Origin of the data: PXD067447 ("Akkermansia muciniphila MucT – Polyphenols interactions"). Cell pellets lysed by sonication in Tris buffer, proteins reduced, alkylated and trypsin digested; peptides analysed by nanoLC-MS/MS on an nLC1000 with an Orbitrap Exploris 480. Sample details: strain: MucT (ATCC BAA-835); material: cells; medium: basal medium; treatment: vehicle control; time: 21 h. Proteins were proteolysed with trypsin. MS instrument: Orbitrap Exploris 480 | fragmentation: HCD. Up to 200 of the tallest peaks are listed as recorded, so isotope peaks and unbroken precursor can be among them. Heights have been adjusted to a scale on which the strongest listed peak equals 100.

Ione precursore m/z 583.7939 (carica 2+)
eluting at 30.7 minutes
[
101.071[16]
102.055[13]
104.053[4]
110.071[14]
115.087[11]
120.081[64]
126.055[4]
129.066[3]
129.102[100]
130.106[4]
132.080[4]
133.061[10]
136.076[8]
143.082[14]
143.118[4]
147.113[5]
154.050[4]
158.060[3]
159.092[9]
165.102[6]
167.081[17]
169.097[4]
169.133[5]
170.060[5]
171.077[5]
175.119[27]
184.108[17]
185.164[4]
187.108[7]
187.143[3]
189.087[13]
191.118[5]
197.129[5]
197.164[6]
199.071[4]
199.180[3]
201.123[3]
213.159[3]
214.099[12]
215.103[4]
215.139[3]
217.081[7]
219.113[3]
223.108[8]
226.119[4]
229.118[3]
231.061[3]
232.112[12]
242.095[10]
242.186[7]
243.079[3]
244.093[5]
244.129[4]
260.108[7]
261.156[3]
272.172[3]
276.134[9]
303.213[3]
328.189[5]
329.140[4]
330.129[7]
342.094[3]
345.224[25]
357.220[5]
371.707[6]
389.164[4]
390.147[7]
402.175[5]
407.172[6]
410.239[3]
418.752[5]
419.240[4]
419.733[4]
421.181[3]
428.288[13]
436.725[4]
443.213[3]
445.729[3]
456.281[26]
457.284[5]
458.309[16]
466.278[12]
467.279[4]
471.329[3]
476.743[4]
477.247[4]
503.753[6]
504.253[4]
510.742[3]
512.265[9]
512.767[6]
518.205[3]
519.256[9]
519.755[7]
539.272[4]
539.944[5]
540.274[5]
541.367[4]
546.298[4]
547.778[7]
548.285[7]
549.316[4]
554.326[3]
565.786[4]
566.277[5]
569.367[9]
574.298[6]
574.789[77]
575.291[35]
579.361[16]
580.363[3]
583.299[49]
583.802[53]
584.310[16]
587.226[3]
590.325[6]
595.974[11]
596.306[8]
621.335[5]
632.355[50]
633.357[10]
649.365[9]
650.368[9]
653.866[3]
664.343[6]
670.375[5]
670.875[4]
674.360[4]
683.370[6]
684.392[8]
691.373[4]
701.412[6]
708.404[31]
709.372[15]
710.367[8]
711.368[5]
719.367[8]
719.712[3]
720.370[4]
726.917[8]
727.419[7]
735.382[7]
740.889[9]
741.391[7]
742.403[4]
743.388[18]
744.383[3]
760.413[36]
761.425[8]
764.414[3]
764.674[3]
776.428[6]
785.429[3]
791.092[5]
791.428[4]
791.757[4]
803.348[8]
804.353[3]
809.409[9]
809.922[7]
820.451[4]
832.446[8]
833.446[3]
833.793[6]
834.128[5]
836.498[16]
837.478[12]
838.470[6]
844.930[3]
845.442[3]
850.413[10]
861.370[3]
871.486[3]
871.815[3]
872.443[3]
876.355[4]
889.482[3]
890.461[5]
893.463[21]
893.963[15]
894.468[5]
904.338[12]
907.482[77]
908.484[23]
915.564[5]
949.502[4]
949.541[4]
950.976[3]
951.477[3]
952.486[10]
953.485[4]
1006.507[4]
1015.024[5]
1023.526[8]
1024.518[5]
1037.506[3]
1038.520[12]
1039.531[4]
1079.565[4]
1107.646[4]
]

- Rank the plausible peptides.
  1. QMFQC[Propionamide]LGLR 90%

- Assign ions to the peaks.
  101.071,a1
104.053,immonium M
120.081,immonium F
175.119,y1
232.112,a2
242.095,b2-18
243.079,b2-17
260.108,b2
345.224,y3
389.164,b3-18
390.147,b3-17
407.172,b3
445.729,y7-17(2+)
458.309,y4
518.205,b4-17
574.789,parent-18(2+)
575.291,parent-18(2+) iso1
632.355,y5
633.357,y5 iso1
743.388,y6-17
760.413,y6
861.370,b7-18
890.461,y7-17
907.482,y7
908.484,y7 iso1
1038.520,y8
1039.531,y8 iso1